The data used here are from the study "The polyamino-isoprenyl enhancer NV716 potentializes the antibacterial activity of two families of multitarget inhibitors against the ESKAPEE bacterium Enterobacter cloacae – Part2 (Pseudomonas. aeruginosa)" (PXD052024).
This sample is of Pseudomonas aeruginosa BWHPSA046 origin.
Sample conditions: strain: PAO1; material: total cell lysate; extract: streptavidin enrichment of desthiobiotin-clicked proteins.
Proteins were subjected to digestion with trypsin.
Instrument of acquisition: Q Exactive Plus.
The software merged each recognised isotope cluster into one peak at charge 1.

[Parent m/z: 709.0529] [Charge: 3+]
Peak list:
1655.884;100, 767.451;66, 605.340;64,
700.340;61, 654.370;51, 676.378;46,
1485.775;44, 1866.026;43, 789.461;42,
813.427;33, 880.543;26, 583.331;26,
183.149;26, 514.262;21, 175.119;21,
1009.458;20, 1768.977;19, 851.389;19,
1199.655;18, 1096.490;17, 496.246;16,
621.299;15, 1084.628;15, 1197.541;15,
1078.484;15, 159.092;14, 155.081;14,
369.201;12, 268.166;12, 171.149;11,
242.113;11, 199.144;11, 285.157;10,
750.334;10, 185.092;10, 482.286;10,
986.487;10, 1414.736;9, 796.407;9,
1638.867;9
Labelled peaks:
175.119: y1+
369.201: y2+
482.286: y3+
583.331: y4+
654.370: y5+
767.451: y6+
880.543: y7+
1084.628: y9+
1199.655: y10+
1414.736: y12+
1485.775: y13+
1655.884: y15+
1768.977: y16+
1866.026: y17+
1638.867: y15-NH3+
155.081: b2-H2O+
242.113: b3-H2O+
185.092: int SP
268.166: int PIG
Interpretation: ATSPIGLASQDGFILATLH(cam)R
Confidence: fairly high
Molecular formula: C94H153N27O29
Theoretical neutral mass: 2124.1328 Da
Precursor error: +1.9 ppm
Explained intensity: 51%
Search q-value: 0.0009
Measured neutral mass: 2124.137 Da
Order taken from the database: A1-S3, G6-L7, S9-Q10, G12-F13